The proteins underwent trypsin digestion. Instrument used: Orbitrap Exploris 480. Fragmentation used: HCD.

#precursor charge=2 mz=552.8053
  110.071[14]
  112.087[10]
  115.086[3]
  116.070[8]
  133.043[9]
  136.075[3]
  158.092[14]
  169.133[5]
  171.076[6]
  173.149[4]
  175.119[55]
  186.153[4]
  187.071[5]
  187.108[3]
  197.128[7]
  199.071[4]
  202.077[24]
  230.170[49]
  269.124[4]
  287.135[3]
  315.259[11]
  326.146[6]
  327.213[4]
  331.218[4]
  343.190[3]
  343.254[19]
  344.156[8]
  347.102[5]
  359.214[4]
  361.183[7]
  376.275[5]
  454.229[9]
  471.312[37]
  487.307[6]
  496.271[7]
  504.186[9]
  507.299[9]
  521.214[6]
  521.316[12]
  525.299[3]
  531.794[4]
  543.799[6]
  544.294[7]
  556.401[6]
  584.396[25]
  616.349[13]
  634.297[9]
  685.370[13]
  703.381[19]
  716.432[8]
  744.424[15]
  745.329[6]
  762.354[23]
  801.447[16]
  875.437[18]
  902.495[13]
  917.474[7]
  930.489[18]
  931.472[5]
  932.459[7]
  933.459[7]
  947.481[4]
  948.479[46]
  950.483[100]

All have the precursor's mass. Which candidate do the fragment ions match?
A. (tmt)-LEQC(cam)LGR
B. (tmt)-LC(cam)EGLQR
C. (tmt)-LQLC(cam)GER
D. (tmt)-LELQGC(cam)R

Which one? C, (tmt)-LQLC(cam)GER. Tally of matched b and y ions: 4 for A, 4 for B, 11 for C and 4 for D.

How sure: very high
Fragment ions:
* 112.087 = imm R-NH3
* 133.043 = imm C(cam)
* 158.092 = y_1-NH3+
* 175.119 = y_1+
* 230.170 = intact tag
* 287.135 = y_2-NH3+
* 315.259 = a_1+
* 343.254 = b_1+
* 344.156 = y_3-NH3+
* 347.102 = internal C(cam)GE
* 361.183 = y_3+
* 471.312 = b_2+
* 504.186 = y_4-NH3+
* 521.214 = y_4+
* 543.799 = p-H2O++
* 544.294 = p-NH3++
* 556.401 = a_3+
* 584.396 = b_3+
* 634.297 = y_5+
* 716.432 = a_4+
* 744.424 = b_4+
* 745.329 = y_6-NH3+
* 762.354 = y_6+
* 801.447 = b_5+
* 902.495 = a_6+
* 930.489 = b_6+